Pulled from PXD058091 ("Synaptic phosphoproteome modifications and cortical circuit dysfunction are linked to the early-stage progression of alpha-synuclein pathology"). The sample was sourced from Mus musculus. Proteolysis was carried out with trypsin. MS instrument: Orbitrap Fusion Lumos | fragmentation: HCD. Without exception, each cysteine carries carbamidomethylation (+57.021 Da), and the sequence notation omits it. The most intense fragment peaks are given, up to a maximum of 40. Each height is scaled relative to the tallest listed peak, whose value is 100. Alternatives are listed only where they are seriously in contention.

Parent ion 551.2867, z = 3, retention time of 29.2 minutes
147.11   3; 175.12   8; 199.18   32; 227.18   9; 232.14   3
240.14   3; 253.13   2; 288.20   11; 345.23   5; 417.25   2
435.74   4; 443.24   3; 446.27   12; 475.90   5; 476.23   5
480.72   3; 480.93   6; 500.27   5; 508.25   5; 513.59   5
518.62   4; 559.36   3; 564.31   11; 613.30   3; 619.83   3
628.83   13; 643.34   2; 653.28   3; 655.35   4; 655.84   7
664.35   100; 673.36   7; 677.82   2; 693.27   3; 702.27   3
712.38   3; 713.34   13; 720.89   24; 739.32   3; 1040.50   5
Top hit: IIAEKEERVS[+79.9663]ELR
Conf.: confident
Alternatives: nothing close
Mods: phosphorylation on S10
Chemical formula: C67H119N20O26P
Calculated mass: 1650.8342 Da
Mass error: +2.5 ppm
Bonds covered: 7 of 12
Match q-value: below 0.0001
Protein match: Gamma-aminobutyric acid type B receptor subunit 1 (Gabbr1, Q9WV18)
Protein's organism: Mus musculus
Measured neutral mass: 1650.838 Da
Order not fixed by the main ion series: K5-S10
Fragment matches: 175.12 is y1 | 288.20 is y2 | 417.25 is y3 | 613.30 is y9++ | 677.82 is y10++ | 713.34 is y11++ | 475.90 is y11+++ | 513.59 is y12+++ | 227.18 is b2 | 435.74 is y7-H3PO4++ | 500.27 is y8-H3PO4++ | 564.31 is y9-H3PO4++ | 628.83 is y10-H3PO4++ | 664.35 is y11-H3PO4++ | 720.89 is y12-H3PO4++ | 199.18 is a2 | 518.62 is precursor-H3PO4+++ | 476.23 is y11+++ iso1